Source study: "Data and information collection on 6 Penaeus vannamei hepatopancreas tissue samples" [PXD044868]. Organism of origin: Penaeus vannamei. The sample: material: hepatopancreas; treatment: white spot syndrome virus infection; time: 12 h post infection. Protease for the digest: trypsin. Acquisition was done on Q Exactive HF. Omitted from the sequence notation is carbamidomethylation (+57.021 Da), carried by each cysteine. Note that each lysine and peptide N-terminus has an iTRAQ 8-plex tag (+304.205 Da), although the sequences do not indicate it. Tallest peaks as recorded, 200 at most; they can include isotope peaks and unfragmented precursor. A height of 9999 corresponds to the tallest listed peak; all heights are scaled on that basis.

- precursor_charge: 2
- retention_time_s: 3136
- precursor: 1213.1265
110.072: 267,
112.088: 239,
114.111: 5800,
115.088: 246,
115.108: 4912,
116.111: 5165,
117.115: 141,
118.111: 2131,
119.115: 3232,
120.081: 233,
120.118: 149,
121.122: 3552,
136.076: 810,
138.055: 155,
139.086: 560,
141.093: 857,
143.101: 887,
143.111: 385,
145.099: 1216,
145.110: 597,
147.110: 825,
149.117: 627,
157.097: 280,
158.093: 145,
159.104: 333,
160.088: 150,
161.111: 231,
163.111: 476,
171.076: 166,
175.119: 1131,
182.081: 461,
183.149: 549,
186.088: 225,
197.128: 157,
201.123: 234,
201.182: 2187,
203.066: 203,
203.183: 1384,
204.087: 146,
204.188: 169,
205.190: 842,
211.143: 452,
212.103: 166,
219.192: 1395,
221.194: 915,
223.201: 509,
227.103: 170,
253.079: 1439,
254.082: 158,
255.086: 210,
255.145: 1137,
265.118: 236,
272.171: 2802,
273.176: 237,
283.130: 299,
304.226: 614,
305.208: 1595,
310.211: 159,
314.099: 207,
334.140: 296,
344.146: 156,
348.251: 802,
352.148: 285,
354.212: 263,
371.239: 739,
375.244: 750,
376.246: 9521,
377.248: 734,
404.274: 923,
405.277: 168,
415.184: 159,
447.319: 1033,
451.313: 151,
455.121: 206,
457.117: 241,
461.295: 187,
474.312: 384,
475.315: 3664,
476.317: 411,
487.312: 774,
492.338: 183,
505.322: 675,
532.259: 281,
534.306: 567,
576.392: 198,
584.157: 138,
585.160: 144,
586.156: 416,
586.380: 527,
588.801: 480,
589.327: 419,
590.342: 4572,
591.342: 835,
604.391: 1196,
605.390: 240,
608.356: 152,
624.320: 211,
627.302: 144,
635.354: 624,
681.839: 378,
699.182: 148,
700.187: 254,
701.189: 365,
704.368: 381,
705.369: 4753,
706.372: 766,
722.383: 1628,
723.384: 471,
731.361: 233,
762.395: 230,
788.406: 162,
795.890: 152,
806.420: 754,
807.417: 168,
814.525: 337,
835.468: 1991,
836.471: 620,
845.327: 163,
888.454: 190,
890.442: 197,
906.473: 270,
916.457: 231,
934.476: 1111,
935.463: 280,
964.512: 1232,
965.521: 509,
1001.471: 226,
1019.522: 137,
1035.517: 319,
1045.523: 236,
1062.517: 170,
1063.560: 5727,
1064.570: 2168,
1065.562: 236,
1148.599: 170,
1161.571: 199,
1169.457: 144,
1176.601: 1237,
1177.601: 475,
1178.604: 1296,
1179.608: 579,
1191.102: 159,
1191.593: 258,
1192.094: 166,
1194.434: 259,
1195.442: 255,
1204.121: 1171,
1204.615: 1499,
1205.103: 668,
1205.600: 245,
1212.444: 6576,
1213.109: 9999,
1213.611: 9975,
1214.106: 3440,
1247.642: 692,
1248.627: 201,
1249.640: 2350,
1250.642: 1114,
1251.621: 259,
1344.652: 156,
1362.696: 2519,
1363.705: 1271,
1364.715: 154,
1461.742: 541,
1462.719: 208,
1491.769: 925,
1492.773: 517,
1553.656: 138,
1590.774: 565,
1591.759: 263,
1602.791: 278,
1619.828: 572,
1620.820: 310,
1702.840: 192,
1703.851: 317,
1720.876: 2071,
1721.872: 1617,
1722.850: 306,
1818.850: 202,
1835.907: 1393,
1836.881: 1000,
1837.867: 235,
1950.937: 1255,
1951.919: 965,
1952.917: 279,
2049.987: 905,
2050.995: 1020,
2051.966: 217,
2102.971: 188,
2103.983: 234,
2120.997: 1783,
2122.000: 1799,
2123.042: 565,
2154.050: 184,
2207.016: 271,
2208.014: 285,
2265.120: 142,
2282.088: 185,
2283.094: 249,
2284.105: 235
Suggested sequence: AVDDTQEIADVEISTYVPR 99%
Theoretical neutral mass: 2424.2327 Da
Intensity explained: 56%
Cleavages seen: 17 of 18
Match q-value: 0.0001
Neutral mass: 2424.238 Da
Order taken from the database: E7-I8
Matched peaks: 175.119 y1, 272.171 y2, 371.239 y3, 534.306 y4, 635.354 y5, 722.383 y6, 835.468 y7, 964.512 y8, 1063.560 y9, 1178.604 y10, 1249.640 y11, 1491.769 y13, 1619.828 y14, 1720.876 y15, 1835.907 y16, 1950.937 y17, 2049.987 y18, 376.246 b1, 475.315 b2, 590.342 b3, 705.369 b4, 806.420 b5, 934.476 b6, 1176.601 b8, 1247.642 b9, 1461.742 b11, 1590.774 b12, 1703.851 b13, 2154.050 b17, 158.093 y1-NH3, 255.145 y2-NH3, 354.212 y3-NH3, 704.368 y6-H2O, 1161.571 y10-NH3, 1602.791 y14-NH3, 1702.840 y15-H2O, 1818.850 y16-NH3, 788.406 b5-H2O, 916.457 b6-H2O, 1045.523 b7-H2O, 1344.652 b10-H2O, 348.251 a1, 447.319 a2, 1204.121 prec-H2O 2+, 197.128 int VP, 201.123 int IS, 265.118 int TY, 334.140 int STY-H2O, 344.146 int DVE, 352.148 int STY, 415.184 int ADVE, 112.088 Imm-R-NH3, 136.076 Imm-Y, 114.111 tag reporter, 115.108 tag reporter, 116.111 tag reporter, 117.115 tag reporter, 118.111 tag reporter, 119.115 tag reporter, 120.118 tag reporter, 121.122 tag reporter, 273.176 y2 13C, 377.248 b1 13C, 476.317 b2 13C, 591.342 b3 13C, 706.372 b4 13C, 723.384 y6 13C, 807.417 b5 13C, 836.471 y7 13C, 965.521 y8 13C, 1064.570 y9 13C, 1177.601 b8 13C, 1179.608 y10 13C, 1204.615 prec-H2O 2+ 13C, 1250.642 y11 13C, 1492.773 y13 13C, 1620.820 y14 13C, 1721.872 y15 13C, 2050.995 y18 13C